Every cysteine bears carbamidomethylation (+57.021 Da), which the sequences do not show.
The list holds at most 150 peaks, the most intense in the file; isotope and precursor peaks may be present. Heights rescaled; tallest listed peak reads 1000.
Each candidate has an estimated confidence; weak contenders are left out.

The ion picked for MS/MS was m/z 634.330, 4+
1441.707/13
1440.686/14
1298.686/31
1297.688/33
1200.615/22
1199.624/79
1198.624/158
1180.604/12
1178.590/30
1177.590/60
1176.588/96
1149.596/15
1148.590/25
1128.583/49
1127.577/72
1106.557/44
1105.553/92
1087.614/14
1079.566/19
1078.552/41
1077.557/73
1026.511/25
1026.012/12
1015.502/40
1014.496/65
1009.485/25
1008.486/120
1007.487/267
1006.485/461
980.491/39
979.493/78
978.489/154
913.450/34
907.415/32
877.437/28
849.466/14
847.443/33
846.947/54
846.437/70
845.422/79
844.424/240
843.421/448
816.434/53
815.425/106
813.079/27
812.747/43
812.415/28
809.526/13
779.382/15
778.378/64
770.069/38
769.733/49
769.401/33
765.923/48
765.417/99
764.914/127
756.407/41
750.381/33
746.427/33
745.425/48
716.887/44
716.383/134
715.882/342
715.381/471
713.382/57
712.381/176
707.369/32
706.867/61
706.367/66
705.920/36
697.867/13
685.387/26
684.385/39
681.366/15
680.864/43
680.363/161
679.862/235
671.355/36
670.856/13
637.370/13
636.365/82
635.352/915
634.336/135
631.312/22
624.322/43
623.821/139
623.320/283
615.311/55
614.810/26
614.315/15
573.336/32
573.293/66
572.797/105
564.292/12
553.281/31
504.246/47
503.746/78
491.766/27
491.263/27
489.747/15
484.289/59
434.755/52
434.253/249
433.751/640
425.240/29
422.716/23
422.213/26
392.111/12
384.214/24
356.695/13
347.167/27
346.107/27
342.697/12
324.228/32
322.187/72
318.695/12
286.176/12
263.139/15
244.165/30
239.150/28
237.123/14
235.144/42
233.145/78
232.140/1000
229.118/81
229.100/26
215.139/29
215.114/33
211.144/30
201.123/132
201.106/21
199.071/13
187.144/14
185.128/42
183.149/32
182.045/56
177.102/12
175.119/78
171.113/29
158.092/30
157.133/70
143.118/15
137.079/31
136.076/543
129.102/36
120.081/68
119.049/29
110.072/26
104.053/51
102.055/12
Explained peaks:
m/z 175.119: y1
m/z 232.140: y2
m/z 347.167: y3
m/z 573.336: y5
m/z 433.751: y7^2
m/z 491.263: y8^2
m/z 572.797: y9^2
m/z 623.320: y10^2
m/z 679.862: y11^2
m/z 715.381: y12^2
m/z 764.914: y13^2
m/z 1026.012: y17^2
m/z 769.401: y19^3
m/z 812.415: y20^3
m/z 229.118: b2
m/z 484.289: b4
m/z 712.381: b6
m/z 356.695: b6^2
m/z 843.421: b7
m/z 422.213: b7^2
m/z 1006.485: b8
m/z 503.746: b8^2
m/z 1105.553: b9
m/z 553.281: b9^2
m/z 1176.588: b10
m/z 1180.604: b20^2
m/z 158.092: y1-NH3
m/z 215.114: y2-NH3
m/z 849.466: y7-NH3
m/z 425.240: y7-NH3^2
m/z 614.315: y10-H2O^2
m/z 614.810: y10-NH3^2
m/z 670.856: y11-H2O^2
m/z 671.355: y11-NH3^2
m/z 756.407: y13-NH3^2
m/z 201.123: a2
m/z 684.385: a6
m/z 815.425: a7
m/z 978.489: a8
m/z 1077.557: a9
m/z 1148.590: a10
m/z 143.118: VA-CO internal
m/z 157.133: AL-CO internal
m/z 171.113: VA internal
m/z 185.128: AL internal
m/z 187.144: LT-CO internal
m/z 201.106: PM-CO internal
m/z 215.139: LT internal
m/z 229.100: PM internal
m/z 235.144: YV-CO internal
m/z 263.139: YV internal
m/z 286.176: ALT internal
m/z 102.055: imm(E)
m/z 104.053: imm(M)
m/z 110.072: imm(H)
m/z 136.076: imm(Y)
m/z 137.079: imm(Y)+i
m/z 233.145: y2+i
m/z 422.716: b7^2+i
m/z 434.253: y7^2+i
m/z 434.755: y7^2+2i
m/z 491.766: y8^2+i
m/z 504.246: b8^2+i
m/z 623.821: y10^2+i
m/z 624.322: y10^2+2i
m/z 680.363: y11^2+i
m/z 680.864: y11^2+2i
m/z 681.366: y11^2+3i
m/z 685.387: a6+i
m/z 713.382: b6+i
m/z 715.882: y12^2+i
m/z 716.383: y12^2+2i
m/z 716.887: y12^2+3i
m/z 765.417: y13^2+i
m/z 765.923: y13^2+2i
m/z 769.733: y19^3+i
m/z 770.069: y19^3+2i
m/z 812.747: y20^3+i
m/z 813.079: y20^3+2i
m/z 816.434: a7+i
m/z 844.424: b7+i
m/z 845.422: b7+2i
m/z 979.493: a8+i
m/z 980.491: a8+2i
m/z 1007.487: b8+i
m/z 1008.486: b8+2i
m/z 1009.485: b8+3i
m/z 1026.511: y17^2+i
m/z 1078.552: a9+i
m/z 1106.557: b9+i
m/z 1149.596: a10+i
m/z 1177.590: b10+i
m/z 1178.590: b10+2i
Candidate: VEVRPMMYVALTYDHRLIDGR 99%
Elemental formula: C112H180N32O31S2
Theoretical neutral mass: 2533.2934 Da
Explained intensity: 75%
Order taken from the database: V3-R4, P5-M6, H15-R16

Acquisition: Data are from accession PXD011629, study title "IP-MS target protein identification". Sample conditions: material: SDS-PAGE gel band of immunoprecipitate; treatment: immunoprecipitation with monoclonal antibody; extract: antibody pull-down, in-gel digest. Peptides were produced with trypsin as the protease. Method used for fragmentation: HCD.